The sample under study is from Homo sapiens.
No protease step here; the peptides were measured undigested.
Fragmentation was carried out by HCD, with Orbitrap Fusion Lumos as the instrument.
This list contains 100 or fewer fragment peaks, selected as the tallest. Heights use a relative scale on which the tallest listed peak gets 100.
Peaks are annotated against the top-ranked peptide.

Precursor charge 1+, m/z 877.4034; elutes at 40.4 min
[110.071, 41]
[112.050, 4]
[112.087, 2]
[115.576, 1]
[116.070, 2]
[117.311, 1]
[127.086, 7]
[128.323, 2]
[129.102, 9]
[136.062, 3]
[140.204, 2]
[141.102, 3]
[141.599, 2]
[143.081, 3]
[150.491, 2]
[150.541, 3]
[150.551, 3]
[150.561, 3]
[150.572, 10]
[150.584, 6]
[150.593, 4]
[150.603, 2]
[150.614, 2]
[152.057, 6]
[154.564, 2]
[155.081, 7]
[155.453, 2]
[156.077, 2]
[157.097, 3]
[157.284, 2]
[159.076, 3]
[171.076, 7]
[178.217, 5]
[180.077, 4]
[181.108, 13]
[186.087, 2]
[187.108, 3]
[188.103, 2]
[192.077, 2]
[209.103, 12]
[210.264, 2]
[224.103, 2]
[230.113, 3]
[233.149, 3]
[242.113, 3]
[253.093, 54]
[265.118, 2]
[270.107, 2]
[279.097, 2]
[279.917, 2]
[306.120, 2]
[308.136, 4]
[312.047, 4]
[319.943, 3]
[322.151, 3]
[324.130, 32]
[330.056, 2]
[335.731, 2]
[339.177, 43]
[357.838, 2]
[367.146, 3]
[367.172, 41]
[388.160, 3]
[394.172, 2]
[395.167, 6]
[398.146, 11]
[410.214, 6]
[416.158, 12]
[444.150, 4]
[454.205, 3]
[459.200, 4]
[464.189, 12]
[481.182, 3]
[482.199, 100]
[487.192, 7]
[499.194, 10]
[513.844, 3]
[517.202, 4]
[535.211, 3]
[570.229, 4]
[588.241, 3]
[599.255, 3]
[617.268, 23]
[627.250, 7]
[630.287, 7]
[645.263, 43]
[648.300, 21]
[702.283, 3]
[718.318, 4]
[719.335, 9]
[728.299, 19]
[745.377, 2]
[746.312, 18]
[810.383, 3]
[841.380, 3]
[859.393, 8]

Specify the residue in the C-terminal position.
Leucine or isoleucine (L/I)

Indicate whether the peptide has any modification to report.
No, none.

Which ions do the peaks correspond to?
482.20 is b5, 253.09 is internal-HD, 339.18 is a4, 645.26 is b6, 110.07 is immonium H, 367.17 is b4, 324.13 is internal-AHD, 617.27 is a6, 648.30 is y5, 728.30 is b7-H2O, 746.31 is b7, 181.11 is internal-AH-CO, 209.10 is internal-AH, 464.19 is b5-H2O, 416.16 is internal-HDY, 719.34 is y6, 859.39 is precursor-H2O, 487.19 is internal-AHDY, 627.25 is b6-H2O, 630.29 is y5-H2O, 395.17 is internal-AAHD, 517.20 is internal-HDYT, 718.32 is a7, 159.08 is b2, 143.08 is internal-AA, 233.15 is y2, 454.21 is a5, 230.11 is b3, 265.12 is internal-YT, 279.10 is internal-DY

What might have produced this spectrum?
SAAHDYTL
Confidence in the match: very strong

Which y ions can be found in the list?
y2, y5 and y6.